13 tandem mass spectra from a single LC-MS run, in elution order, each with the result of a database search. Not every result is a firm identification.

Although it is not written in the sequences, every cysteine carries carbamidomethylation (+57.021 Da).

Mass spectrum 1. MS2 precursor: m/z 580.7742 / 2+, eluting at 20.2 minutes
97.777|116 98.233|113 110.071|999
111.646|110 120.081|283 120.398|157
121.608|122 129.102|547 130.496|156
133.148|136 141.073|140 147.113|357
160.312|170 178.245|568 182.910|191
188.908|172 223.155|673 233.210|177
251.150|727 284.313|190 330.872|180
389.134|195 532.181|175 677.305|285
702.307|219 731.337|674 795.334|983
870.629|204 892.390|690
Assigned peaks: nothing assigned
Candidate peptides: not identified

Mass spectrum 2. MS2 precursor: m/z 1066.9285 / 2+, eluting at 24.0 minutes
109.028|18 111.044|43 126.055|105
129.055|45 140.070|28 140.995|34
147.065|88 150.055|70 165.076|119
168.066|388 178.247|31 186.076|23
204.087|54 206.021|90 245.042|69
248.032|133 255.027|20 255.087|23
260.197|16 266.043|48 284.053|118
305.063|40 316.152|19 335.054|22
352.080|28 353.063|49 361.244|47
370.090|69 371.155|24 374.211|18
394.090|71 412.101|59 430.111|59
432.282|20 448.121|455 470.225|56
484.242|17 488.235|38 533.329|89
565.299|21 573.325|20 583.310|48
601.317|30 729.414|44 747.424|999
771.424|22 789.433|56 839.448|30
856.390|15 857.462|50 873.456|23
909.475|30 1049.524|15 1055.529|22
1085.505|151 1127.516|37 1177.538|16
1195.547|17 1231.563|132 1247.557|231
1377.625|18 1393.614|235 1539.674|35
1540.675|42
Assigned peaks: nothing assigned
Candidate peptides: no reliable match

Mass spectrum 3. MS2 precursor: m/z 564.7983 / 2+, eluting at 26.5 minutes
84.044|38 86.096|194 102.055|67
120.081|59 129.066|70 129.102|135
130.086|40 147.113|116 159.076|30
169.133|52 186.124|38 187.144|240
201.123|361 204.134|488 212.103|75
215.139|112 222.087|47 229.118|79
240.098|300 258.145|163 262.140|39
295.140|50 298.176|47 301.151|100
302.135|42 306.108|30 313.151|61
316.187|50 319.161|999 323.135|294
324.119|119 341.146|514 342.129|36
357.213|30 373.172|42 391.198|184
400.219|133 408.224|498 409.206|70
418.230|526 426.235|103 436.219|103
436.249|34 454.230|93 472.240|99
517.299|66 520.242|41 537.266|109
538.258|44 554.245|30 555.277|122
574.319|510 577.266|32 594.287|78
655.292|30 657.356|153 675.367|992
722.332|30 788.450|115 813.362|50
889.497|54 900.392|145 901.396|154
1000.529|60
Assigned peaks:
- y1+ +K, 147.11
- y2+ +G, 204.13
- y3+ +D, 319.16
- y6+ +IQP, 657.36
- y9+ +LTE, 1000.53
- b4+, 472.24
- y1-H2O+, 129.10
- y1-NH3+, 130.09
- y2-H2O+, 186.12
- y3-H2O+, 301.15
- y3-NH3+, 302.14
- b4-H2O+, 454.23
- internal-QPD, 341.15
- immonium E-H2O, 84.04
- immonium L/I, 86.10
- immonium E, 102.06
Candidate peptides:
- QLTEIQPDGK 0.20
- QLTIEQPDGK 0.05
The peaks leave doubt about the order of one residue pair.

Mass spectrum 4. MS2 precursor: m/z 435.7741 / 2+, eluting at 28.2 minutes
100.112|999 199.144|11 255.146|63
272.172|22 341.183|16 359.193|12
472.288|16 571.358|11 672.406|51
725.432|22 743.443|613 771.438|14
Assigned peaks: nothing assigned
Candidate peptides: unassigned

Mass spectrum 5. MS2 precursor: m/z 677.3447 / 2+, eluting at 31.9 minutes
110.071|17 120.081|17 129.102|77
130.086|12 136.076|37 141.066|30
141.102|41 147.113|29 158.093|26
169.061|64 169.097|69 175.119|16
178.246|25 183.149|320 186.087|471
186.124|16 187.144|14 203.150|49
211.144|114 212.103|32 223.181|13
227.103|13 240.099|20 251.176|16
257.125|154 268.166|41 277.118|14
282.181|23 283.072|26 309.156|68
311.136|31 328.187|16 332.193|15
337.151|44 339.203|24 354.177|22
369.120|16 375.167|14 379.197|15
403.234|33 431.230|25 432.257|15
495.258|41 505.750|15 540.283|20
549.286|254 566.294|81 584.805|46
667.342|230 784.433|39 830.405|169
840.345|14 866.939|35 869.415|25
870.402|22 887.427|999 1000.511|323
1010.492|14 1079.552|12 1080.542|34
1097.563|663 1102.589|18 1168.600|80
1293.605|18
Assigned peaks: nothing assigned
Candidate peptides: not identified

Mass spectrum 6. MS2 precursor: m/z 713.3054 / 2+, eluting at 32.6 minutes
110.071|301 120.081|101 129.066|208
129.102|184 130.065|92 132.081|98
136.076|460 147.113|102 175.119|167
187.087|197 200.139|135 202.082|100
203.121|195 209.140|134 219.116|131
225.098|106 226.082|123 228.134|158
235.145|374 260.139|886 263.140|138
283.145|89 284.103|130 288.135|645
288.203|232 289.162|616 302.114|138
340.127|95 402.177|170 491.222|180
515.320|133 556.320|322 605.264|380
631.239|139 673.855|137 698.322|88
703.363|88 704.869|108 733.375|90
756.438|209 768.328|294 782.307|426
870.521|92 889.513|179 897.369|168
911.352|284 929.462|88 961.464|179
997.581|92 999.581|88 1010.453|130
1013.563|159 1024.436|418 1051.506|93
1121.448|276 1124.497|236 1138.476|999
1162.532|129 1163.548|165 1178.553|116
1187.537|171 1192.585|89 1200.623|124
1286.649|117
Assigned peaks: nothing assigned
Candidate peptides: no peptide assigned

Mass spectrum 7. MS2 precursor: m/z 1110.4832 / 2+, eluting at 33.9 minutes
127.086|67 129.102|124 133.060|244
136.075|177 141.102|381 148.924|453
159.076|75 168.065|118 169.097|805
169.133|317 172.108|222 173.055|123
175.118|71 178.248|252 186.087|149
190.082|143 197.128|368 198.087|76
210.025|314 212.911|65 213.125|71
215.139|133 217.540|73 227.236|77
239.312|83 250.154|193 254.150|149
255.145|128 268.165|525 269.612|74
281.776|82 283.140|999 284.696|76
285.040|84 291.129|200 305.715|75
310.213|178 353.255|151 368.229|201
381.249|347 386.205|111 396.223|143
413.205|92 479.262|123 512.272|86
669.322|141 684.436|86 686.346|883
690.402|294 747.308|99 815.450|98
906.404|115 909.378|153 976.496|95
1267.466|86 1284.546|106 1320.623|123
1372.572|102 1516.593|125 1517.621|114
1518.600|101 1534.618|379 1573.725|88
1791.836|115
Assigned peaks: nothing assigned
Candidate peptides: none found

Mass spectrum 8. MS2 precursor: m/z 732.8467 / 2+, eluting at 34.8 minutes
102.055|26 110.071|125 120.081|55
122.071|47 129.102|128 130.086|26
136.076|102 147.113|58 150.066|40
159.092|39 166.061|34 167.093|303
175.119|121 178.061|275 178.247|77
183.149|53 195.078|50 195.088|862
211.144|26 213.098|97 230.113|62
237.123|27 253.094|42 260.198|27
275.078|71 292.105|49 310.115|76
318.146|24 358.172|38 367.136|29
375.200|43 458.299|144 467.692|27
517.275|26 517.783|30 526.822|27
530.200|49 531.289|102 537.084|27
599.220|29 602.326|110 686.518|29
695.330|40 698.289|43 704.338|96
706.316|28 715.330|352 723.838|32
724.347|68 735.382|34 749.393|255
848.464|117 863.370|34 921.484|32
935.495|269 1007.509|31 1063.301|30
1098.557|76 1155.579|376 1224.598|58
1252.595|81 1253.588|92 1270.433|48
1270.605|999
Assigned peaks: nothing assigned
Candidate peptides: no confident match

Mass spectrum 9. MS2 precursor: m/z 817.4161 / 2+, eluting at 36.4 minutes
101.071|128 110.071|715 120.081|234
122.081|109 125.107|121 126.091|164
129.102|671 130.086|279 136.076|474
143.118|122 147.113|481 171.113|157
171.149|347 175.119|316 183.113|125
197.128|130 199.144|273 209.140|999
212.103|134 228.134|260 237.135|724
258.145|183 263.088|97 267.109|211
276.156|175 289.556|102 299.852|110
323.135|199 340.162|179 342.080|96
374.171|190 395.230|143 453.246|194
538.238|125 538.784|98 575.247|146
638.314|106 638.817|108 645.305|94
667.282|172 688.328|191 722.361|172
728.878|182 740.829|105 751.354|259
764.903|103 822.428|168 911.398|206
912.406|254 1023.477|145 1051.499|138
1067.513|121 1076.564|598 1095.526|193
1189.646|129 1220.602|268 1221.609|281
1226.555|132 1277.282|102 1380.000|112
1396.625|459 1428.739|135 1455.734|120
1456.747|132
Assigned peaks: nothing assigned
Candidate peptides: no reliable match
Part of the spectrum fits: HVGNVTNPFEMMEK, charge 2, m/z 816.88; its peaks: y1+ 147.11, b2+ 237.14, y2+ 276.16, y4+ 538.24, y5+ 667.28, b7+ 722.36, y7+ 911.40, b10+ 1095.53, b11+ 1226.56, y12+ 1396.63

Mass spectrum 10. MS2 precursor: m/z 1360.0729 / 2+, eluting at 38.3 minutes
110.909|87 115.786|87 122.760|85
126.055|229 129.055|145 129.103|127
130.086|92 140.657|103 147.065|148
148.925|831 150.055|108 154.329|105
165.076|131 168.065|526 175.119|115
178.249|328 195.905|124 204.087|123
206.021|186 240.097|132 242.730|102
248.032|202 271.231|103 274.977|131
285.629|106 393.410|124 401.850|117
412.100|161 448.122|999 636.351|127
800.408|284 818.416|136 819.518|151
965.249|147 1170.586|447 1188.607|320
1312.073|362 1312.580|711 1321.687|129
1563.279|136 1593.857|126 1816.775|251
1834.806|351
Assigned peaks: nothing assigned
Candidate peptides: no confident match

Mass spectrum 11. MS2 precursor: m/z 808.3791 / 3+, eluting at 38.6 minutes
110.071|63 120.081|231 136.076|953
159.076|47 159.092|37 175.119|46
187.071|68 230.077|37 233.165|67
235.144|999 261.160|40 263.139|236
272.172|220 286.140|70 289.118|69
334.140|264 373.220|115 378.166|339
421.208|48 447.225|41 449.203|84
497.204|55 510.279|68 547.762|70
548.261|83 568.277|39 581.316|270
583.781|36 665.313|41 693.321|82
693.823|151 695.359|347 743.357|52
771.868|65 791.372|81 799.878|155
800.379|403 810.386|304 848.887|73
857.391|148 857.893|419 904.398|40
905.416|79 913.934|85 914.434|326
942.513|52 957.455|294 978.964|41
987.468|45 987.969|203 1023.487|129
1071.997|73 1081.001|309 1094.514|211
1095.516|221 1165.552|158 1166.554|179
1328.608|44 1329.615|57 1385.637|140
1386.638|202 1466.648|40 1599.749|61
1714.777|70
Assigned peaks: nothing assigned
Candidate peptides: no confident match

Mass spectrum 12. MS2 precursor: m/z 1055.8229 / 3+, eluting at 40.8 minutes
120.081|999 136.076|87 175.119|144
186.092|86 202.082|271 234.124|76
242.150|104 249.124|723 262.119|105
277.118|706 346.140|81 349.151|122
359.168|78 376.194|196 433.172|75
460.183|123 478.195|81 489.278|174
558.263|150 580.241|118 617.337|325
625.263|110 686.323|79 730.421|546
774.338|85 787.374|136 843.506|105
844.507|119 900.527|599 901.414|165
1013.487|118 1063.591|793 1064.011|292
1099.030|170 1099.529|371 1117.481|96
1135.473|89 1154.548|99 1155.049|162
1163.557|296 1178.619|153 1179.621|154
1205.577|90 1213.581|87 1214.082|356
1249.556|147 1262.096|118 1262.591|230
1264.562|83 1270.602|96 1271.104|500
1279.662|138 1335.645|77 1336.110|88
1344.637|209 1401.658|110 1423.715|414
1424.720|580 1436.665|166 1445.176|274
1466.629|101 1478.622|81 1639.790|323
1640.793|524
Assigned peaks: nothing assigned
Candidate peptides: unknown

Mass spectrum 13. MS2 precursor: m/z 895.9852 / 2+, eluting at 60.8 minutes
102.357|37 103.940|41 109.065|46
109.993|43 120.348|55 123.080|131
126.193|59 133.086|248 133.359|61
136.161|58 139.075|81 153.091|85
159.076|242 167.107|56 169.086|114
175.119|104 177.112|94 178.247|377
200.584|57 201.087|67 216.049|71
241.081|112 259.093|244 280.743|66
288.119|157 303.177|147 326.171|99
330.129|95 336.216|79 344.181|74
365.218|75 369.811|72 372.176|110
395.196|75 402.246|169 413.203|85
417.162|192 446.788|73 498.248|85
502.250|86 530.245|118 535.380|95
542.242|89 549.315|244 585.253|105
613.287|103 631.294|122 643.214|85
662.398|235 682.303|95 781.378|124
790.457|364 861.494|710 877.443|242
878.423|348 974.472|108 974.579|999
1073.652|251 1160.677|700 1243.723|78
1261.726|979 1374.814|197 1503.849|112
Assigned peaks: nothing assigned
Candidate peptides: no peptide assigned

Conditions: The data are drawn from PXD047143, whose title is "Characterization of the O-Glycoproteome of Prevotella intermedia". Origin (species): Prevotella intermedia ATCC 25611 = DSM 20706. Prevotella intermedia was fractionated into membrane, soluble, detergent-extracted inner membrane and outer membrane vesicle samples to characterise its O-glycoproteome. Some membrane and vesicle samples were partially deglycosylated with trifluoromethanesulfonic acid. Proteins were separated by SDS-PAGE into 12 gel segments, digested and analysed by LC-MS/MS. Sample details: strain: ATCC 25611. Protease for the digest: trypsin. Instrument used: Orbitrap Fusion Lumos.